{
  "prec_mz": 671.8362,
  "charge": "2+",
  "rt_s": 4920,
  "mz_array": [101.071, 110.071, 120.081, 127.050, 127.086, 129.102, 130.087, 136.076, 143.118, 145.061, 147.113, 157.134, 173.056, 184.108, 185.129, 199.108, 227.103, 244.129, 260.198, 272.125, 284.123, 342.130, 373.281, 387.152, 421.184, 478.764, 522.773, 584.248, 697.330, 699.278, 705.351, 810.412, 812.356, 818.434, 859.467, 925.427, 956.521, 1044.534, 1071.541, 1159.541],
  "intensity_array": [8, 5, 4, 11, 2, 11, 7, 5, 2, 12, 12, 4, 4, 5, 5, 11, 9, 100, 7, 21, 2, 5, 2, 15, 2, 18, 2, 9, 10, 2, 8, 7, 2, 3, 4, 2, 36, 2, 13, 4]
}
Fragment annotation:
- y1, 147.11
- y2, 260.20
- y3, 373.28
- y7, 859.47
- y8, 956.52
- y8^2, 478.76
- y9, 1071.54
- b1, 173.06
- b2, 272.13
- b3, 387.15
- y1-H2O, 129.10
- y1-NH3, 130.09
- a1, 145.06
- a2, 244.13
- internal PGE, 284.12
- internal PGEH, 421.18
- internal PGEHY, 584.25
- internal PGEHYI, 697.33
- Imm-H, 110.07
- Imm-Y, 136.08
Peptide matches:
- (cam)-DVDPGEHYILK (prob. 85%)
- D(cam)VDPGEHYILK (prob. 5%)
Modifications: carbamidomethylation on the N-terminus; Calculated monoisotopic mass: 1341.6565 Da; Precursor mass error: +1.0 ppm; Intensity explained: 75%; Cleavages seen: 7 of 10; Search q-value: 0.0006; Protein: Arginase-1 (ARG1, P05089); Measured neutral mass: 1341.658 Da; Residues the ladder does not order: G5-Y8

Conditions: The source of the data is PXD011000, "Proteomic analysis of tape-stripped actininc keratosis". Sample from Homo sapiens. The sample: material: skin stratum corneum (tape strip); clinical group: actinic keratosis lesion. Digestion was done with trypsin. For these measurements the instrument was Q Exactive and fragmentation was done by HCD.